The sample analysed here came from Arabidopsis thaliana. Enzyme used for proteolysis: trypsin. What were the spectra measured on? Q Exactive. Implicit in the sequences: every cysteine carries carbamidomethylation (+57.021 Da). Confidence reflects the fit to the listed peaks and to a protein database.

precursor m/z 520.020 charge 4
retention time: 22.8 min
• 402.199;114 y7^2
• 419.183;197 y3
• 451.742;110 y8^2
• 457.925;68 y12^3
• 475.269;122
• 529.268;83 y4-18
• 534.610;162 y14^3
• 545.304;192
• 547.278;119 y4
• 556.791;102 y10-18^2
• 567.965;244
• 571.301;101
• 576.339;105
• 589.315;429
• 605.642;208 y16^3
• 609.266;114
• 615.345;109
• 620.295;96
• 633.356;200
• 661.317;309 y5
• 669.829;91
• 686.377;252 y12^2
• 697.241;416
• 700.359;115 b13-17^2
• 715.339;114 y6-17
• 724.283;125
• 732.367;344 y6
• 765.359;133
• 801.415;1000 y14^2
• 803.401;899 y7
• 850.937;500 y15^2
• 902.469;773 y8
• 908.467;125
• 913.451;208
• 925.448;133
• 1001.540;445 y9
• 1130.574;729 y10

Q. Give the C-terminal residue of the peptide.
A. R, arginine.

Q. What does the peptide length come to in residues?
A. A total of 18 residues.

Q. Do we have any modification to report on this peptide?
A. Modifications to report: none.

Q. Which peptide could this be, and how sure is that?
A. VYNVDDLKEVVAANKEDR [near certain]

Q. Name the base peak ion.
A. The ion y14^2 accounts for m/z 801.415: the last 14 residues (DDLKEVVAANKEDR), charge 2+.

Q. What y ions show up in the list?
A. y3, y4, y5, y6, y7, y8, y9, y10, y12, y14, y15 and y16.

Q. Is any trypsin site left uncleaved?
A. Missed after K8 and K15; count 2.